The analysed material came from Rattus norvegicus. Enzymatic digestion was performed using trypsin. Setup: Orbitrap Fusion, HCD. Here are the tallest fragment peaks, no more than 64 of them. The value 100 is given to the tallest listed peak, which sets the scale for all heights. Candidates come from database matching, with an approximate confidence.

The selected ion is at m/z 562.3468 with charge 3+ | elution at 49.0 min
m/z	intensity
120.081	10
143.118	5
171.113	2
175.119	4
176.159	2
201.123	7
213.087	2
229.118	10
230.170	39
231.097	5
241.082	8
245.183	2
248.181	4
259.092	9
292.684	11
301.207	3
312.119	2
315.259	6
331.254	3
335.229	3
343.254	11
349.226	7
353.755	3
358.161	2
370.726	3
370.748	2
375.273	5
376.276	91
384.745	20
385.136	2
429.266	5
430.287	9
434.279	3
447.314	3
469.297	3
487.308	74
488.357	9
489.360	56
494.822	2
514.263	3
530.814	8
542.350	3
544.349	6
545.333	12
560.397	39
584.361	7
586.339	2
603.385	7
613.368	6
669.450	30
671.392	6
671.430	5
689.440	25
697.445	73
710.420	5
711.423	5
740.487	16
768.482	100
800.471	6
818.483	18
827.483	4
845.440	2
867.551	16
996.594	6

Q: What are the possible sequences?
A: [TMT6plex]-LSGPLAVEEALK[TMT6plex] - 99%

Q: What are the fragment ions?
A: 768.482 = b6; 376.276 = y1; 487.308 = b3; 697.445 = b5; 489.360 = y2; 230.170 = intact tag; 560.397 = y3; 669.450 = a5; 689.440 = y4; 818.483 = y5; 740.487 = a6; 867.551 = b7; 343.254 = b1; 229.118 = int(VE); 259.092 = int(EE); 430.287 = b2; 241.082 = int(EE-H2O); 201.123 = int(VE-CO); 584.361 = b4; 800.471 = y5-H2O; 996.594 = b8; 315.259 = a1; 143.118 = int(AV-CO); 671.430 = y4-H2O; 231.097 = int(EE-CO); 469.297 = b3-H2O; 358.161 = int(VEE); 171.113 = int(AV); 245.183 = y2++

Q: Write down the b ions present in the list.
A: b1, b2, b3, b4, b5, b6, b7 and b8.

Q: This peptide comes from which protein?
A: F-actin monooxygenase (Mical3, A0A8I6A4K7), residues 1512 to 1523 (not unique: other genes encoding it, 1).

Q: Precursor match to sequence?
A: With a calculated m/z of 562.3465, the error comes to +0.5 ppm.